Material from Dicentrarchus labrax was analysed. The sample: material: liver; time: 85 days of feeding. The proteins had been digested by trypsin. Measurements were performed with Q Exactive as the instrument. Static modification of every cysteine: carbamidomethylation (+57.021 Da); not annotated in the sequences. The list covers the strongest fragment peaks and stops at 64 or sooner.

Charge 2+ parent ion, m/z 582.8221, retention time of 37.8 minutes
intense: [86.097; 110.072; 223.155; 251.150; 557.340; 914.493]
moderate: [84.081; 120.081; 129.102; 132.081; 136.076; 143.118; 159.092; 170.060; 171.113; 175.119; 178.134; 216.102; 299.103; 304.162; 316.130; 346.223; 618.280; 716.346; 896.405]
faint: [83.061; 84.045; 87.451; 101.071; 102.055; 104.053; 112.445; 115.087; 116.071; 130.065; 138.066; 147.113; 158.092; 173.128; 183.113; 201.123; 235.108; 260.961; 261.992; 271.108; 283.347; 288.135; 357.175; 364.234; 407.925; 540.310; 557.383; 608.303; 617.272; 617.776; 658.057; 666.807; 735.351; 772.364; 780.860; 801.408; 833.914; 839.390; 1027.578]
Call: HIIEDPATLR (confidence 0.99)
Molecular formula: C51H85N15O16; Calculated mass: 1163.6299 Da; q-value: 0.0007
Annotation: 557.340: y5, 223.155: a2, 110.072: imm. H, 914.493: y8, 86.097: imm. L/I, 251.150: b2, 175.119: y1, 346.223: b3-H2O, 801.408: y7, 84.045: imm. E-H2O, 1027.578: y9, 608.303: b5, 540.310: y5-NH3, 102.055: imm. E, 364.234: b3, 158.092: y1-NH3